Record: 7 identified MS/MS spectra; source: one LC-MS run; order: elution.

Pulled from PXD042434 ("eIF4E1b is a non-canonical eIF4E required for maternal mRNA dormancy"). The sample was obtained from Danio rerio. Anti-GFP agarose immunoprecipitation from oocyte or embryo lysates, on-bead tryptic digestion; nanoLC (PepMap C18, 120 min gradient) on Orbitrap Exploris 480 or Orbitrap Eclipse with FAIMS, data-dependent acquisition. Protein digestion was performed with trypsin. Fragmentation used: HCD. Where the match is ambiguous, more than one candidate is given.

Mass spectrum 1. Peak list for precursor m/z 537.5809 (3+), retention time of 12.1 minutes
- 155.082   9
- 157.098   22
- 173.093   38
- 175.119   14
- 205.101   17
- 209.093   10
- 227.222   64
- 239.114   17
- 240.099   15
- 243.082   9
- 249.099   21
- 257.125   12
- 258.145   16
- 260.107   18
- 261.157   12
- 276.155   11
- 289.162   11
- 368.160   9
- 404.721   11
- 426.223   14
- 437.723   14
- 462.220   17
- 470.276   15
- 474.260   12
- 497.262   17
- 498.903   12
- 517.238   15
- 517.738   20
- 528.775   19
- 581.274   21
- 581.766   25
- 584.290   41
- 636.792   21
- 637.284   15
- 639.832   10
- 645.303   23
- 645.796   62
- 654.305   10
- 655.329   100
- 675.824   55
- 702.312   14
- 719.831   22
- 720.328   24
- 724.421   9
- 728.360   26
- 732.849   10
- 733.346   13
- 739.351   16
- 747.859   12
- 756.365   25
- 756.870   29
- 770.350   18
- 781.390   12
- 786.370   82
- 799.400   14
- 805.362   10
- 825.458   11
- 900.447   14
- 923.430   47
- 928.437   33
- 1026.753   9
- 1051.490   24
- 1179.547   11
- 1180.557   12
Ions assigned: 175.119 [y1 +R], 289.162 [y2 +N], 426.223 [y3 +H], 497.262 [y4 +A], 584.290 [y5 +S], 655.329 [y6 +A], 786.370 [y7 +M], 923.430 [y8 +H], 462.220 [y8^2], 1051.490 [y9 +Q], 1179.547 [y10 +Q], 654.305 [y11^2 +Q], 719.831 [y12^2 +M], 770.350 [y13^2 +T], 173.093 [b2 +AT], 205.101 [y3-NH3^2], 517.238 [y9-H2O^2], 517.738 [y9-NH3^2], 581.274 [y10-H2O^2], 581.766 [y10-NH3^2], 645.303 [y11-H2O^2], 645.796 [y11-NH3^2], 155.082 [b2-H2O], 257.125 [internal-QQ], 260.107 [internal-MQ], 720.328 [y12^2 isotope], 1180.557 [y10 isotope]
Sequence: ATMQQQHMASAHNR (99%)
Formula: C63H103N25O21S2; Theoretical neutral mass: 1609.7202 Da; Protein: Chromatin target of PRMT1a isoform X1 (chtopa, A0A8M9PAT6); Location: 118-131; Precursor neutral mass: 1609.721 Da

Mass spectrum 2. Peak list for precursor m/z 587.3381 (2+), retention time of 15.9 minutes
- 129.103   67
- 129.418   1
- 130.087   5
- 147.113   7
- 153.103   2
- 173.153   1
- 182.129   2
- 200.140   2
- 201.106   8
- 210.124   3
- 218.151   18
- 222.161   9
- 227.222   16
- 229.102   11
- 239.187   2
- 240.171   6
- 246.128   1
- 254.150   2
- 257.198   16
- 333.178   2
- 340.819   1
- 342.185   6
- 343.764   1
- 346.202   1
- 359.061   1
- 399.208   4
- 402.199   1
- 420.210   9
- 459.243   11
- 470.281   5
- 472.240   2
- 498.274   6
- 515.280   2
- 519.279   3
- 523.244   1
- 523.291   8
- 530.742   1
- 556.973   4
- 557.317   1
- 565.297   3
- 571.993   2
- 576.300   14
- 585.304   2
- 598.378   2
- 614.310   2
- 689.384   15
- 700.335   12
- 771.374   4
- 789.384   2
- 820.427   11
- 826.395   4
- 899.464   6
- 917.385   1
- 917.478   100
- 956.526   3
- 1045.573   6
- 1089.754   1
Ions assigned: 147.113 [y1 +K], 218.151 [y2 +A], 333.178 [y3 +D], 420.210 [y4 +S], 519.279 [y5 +V], 576.300 [y6 +G], 689.384 [y7 +L], 820.427 [y8 +M], 917.478 [y9 +P], 459.243 [y9^2], 1045.573 [y10 +K], 523.291 [y10^2], 257.198 [b2 +KK], 598.378 [b5 +PML], 956.526 [b9], 129.103 [y1-H2O], 130.087 [y1-NH3], 200.140 [y2-H2O], 402.199 [y4-H2O], 899.464 [y9-H2O], 239.187 [b2-H2O], 240.171 [b2-NH3], 201.106 [internal-PM-CO], 229.102 [internal-PM], 342.185 [internal-PML], 399.208 [internal-PMLG], 470.281 [internal-KPML], 498.274 [internal-PMLGV], 585.304 [internal-PMLGVS]
Sequence: KKPMLGVSDAK (99%)
Formula: C51H92N14O15S; Theoretical neutral mass: 1172.6587 Da; Protein: Nucleolar protein 56 (nop56, Q6DRE5); Location: 90-100; Precursor neutral mass: 1172.662 Da

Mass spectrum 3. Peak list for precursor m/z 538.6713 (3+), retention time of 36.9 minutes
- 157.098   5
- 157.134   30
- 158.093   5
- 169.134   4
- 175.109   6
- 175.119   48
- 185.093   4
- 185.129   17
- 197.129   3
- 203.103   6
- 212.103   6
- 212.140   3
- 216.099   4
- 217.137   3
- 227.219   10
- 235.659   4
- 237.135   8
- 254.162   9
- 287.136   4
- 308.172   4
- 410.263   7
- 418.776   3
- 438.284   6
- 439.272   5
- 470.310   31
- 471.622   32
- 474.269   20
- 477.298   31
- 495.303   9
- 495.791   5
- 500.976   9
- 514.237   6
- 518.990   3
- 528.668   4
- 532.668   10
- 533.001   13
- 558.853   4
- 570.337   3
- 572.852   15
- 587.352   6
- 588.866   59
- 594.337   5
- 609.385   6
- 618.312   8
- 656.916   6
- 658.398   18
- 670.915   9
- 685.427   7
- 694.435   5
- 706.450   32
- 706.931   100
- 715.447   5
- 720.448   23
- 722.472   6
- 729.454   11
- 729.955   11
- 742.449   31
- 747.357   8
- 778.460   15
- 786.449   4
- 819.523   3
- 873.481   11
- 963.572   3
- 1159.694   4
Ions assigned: 175.119 [y1 +R], 470.310 [y4 +PVV], 235.659 [y4^2], 418.776 [y7^2 +PLR], 588.866 [y11^2], 715.447 [y13^2 +PR], 477.298 [y13^3], 500.976 [y14^3 +A], 185.129 [b2 +IA], 438.284 [b4 +PR], 778.460 [b8], 572.852 [b11^2 +PLR], 670.915 [b13^2 +PV], 720.448 [b14^2 +V], 158.093 [y1-NH3], 609.385 [y5-NH3], 722.472 [y6-NH3], 819.523 [y7-NH3], 410.263 [y7-NH3^2], 963.572 [y9-NH3], 1159.694 [y11-NH3], 658.398 [y12-NH3^2], 706.931 [y13-NH3^2], 742.449 [y14-NH3^2], 157.134 [a2], 532.668 [prec-H2O^3], 533.001 [prec-NH3^3], 169.134 [internal-PV-CO], 197.129 [internal-PV], 254.162 [internal-PR], 594.337 [internal-PRPVSG]
Sequence: IAPRPVSGPLRPVVR (90%)
Formula: C73H128N24O17; Theoretical neutral mass: 1612.9889 Da; Protein: Large ribosomal subunit protein eL13 (rpl13, Q90Z10); Location: 46-60; Precursor neutral mass: 1612.992 Da

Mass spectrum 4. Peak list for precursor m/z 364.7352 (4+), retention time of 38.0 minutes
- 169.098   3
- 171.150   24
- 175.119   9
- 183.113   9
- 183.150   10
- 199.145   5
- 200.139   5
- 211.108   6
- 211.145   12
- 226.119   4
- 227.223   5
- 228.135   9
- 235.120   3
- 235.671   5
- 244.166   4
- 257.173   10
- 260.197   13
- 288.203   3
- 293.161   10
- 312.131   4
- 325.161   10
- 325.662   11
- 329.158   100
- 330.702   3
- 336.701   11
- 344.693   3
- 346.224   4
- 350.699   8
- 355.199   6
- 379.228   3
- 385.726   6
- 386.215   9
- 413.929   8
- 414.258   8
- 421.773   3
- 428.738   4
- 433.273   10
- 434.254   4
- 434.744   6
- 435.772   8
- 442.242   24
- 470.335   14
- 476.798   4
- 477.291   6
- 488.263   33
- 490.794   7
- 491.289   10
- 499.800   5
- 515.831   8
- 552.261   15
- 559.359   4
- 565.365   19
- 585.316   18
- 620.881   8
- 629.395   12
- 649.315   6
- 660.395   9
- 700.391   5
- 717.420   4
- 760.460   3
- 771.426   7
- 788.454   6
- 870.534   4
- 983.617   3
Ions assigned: 260.197 [y2 +IK], 470.335 [y4 +PL], 235.671 [y4^2], 515.831 [y9^2], 565.365 [y10^2 +V], 629.395 [y11^2 +Q], 199.145 [b2 +VV], 620.881 [y11-NH3^2], 171.150 [a2]
Sequence: VVQVVRPHAPLIK (90%)
Formula: C68H118N20O15; Theoretical neutral mass: 1454.9086 Da; Protein: 28S ribosomal protein S36, mitochondrial (kgd4, A8WHV7); Location: 15-27; Precursor neutral mass: 1454.912 Da

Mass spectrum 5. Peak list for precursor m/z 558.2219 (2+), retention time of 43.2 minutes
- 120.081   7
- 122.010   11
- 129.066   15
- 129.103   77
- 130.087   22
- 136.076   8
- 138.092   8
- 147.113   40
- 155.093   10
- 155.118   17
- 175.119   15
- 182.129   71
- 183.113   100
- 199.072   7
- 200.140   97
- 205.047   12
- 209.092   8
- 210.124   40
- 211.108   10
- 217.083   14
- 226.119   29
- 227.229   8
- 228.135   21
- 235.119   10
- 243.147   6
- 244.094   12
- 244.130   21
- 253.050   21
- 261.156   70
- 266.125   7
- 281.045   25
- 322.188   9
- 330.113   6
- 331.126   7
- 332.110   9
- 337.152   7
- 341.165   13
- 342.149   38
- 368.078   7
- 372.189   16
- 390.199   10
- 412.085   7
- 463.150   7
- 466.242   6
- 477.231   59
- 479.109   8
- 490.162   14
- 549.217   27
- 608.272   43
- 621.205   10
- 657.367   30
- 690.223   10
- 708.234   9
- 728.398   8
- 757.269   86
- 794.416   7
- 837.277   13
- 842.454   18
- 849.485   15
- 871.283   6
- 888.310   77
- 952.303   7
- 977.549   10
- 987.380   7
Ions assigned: 147.113 [y1 +K], 261.156 [y2 +N], 390.199 [y3 +E], 477.231 [y4 +S], 608.272 [y5 +M], 757.269 [y6 +C[+45.9877]], 888.310 [y7 +M], 987.380 [y8 +V], 228.135 [b2 +QV], 129.103 [y1-H2O], 130.087 [y1-NH3], 243.147 [y2-H2O], 244.130 [y2-NH3], 372.189 [y3-H2O], 871.283 [y7-NH3], 210.124 [b2-H2O], 211.108 [b2-NH3], 341.165 [b3-H2O], 342.149 [b3-NH3], 490.162 [b4-H2O], 621.205 [b5-H2O], 708.234 [b6-H2O], 837.277 [b7-H2O], 952.303 [b8-NH3], 200.140 [a2], 549.217 [prec-H2O^2], 199.072 [internal-SE-H2O], 217.083 [internal-SE], 244.094 [internal-EN], 253.050 [internal-MC[+45.9877]-CO], 281.045 [internal-MC[+45.9877]], 331.126 [internal-SEN], 368.078 [internal-C[+45.9877]MS], 412.085 [internal-MC[+45.9877]M]
Sequence: QVMC[+45.9877]MSENK (90%)
Protein: Unconventional myosin-Ic (myo1cb, A0A286Y9H2); Location: 578-586; Precursor neutral mass: 1114.429 Da

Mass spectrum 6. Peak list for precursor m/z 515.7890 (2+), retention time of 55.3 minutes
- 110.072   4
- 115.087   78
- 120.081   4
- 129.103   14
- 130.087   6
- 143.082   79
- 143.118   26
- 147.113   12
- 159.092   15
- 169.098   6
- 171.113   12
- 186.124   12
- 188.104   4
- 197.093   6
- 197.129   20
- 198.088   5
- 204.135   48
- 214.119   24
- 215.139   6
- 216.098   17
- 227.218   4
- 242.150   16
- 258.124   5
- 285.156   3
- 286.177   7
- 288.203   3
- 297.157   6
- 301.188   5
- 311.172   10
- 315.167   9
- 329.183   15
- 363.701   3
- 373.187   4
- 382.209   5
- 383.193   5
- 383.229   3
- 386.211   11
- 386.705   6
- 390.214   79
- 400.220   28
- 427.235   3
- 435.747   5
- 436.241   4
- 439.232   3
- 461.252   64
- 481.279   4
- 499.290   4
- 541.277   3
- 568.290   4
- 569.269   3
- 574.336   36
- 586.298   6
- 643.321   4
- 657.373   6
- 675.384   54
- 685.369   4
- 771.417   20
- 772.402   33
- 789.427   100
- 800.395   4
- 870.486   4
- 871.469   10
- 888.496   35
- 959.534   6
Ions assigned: 147.113 [y1 +K], 204.135 [y2 +G], 390.214 [y3 +W], 461.252 [y4 +A], 574.336 [y5 +L], 675.384 [y6 +T], 789.427 [y7 +N], 888.496 [y8 +V], 959.534 [y9 +A], 143.082 [b2 +AA], 242.150 [b3 +V], 129.103 [y1-H2O], 130.087 [y1-NH3], 186.124 [y2-H2O], 373.187 [y3-NH3], 657.373 [y6-H2O], 771.417 [y7-H2O], 772.402 [y7-NH3], 386.211 [y7-H2O^2], 386.705 [y7-NH3^2], 870.486 [y8-H2O], 871.469 [y8-NH3], 435.747 [y8-H2O^2], 436.241 [y8-NH3^2], 439.232 [b5-H2O], 115.087 [a2], 143.118 [internal-AV-CO], 171.113 [internal-AV], 188.104 [internal-NT-CO], 197.129 [internal-TL-H2O], 198.088 [internal-NT-H2O], 214.119 [internal-VN], 215.139 [internal-TL], 216.098 [internal-NT], 258.124 [internal-AW], 285.156 [internal-AVN], 286.177 [internal-TLA], 297.157 [internal-VNT-H2O], 311.172 [internal-NTL-H2O], 315.167 [internal-VNT], 329.183 [internal-NTL], 400.220 [internal-NTLA], 159.092 [imm W]
Sequence: AAVNTLAWGK (99%)
Formula: C47H75N13O13; Theoretical neutral mass: 1029.5607 Da; Precursor neutral mass: 1029.563 Da

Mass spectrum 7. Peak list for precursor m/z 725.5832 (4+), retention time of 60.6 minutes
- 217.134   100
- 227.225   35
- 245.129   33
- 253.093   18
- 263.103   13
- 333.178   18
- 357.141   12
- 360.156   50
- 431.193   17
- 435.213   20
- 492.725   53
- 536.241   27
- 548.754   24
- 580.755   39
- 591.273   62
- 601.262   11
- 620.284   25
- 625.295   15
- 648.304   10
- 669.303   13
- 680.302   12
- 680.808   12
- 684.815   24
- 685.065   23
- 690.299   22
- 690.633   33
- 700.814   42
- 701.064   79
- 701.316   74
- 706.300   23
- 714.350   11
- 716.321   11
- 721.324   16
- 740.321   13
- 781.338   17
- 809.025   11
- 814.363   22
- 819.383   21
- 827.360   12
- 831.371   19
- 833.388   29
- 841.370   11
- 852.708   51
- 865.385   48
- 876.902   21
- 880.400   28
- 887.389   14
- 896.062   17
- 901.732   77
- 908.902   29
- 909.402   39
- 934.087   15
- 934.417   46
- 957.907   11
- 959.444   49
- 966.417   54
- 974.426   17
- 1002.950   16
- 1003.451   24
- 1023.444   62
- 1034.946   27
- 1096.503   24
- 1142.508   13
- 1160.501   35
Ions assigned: 333.178 [y3 +GEK], 591.273 [y6 +SGN], 706.300 [y7 +D], 819.383 [y8 +I], 966.417 [y9 +M(+15.99)], 1023.444 [y10 +G], 1160.501 [y11 +H], 580.755 [y11^2], 680.302 [y13^2 +AQ], 781.338 [y15^2 +MA], 865.385 [y17^2 +PA], 908.902 [y18^2 +S], 1034.946 [y20^2 +HD], 690.299 [y20^3], 814.363 [y24^3], 852.708 [y25^3 +D], 901.732 [y26^3 +F], 934.087 [y27^3 +P], 700.814 [y27^4], 959.444 [y10-CH4SO], 1096.503 [y11-CH4SO], 548.754 [y11-CH4SO^2], 648.304 [y13-CH4SO^2], 833.388 [y17-CH4SO^2], 876.902 [y18-CH4SO^2], 957.907 [y19-NH3^2], 1002.950 [y20-CH4SO^2], 625.295 [b12-H2O^2], 721.324 [prec-NH3^4], 360.156 [internal-PFD], 431.193 [internal-PFDA], 680.808 [y13^2 isotope], 690.633 [y20^3 isotope], 701.064 [y27^4 isotope], 701.316 [y27^4 2nd isotope], 909.402 [y18^2 isotope], 934.417 [y27^3 isotope], 1003.451 [y20-CH4SO^2 isotope]
Sequence: VPFDASTLHDSPAMAAQHGM(+15.99)IDSGNGEK (99%)
Formula: C121H187N35O44S2; Theoretical neutral mass: 2898.2913 Da; Protein: Gelsolin (gsna, A0A8M9P366); Location: 368-395; Precursor neutral mass: 2898.304 Da